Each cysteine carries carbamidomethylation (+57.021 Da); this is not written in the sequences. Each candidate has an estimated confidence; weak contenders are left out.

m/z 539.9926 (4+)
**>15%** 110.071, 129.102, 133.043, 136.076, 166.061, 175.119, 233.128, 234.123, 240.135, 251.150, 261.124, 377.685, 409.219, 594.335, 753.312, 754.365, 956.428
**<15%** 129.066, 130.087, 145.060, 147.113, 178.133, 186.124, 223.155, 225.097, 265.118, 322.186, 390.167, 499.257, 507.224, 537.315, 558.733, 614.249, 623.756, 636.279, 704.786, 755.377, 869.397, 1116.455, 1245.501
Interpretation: IHSGEKPYECSDCGKSFR (99%)
Modifications: only the fixed ones
Calculated mass: 2155.9415 Da
Backbone bonds with an ion: 13 of 17
Ions assigned: 175.119 -> y1, 322.186 -> y2, 409.219 -> y3, 537.315 -> y4, 594.335 -> y5, 754.365 -> y6, 377.685 -> y6^2, 869.397 -> y7, 956.428 -> y8, 1116.455 -> y9, 558.733 -> y9^2, 1245.501 -> y10, 704.786 -> y11^2, 753.312 -> y12^2, 636.279 -> y16^3, 251.150 -> b2, 614.249 -> y10-H2O^2, 223.155 -> a2, 145.060 -> int. SG, 186.124 -> int. GK, 225.097 -> int. HS, 233.128 -> int. PY-CO, 261.124 -> int. PY, 390.167 -> int. PYE, 110.071 -> imm H, 133.043 -> imm C(cam), 136.076 -> imm Y

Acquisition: Sample conditions: run type: standard. Which fragmentation method? HCD. No biological sample was used; the peptides were synthesised.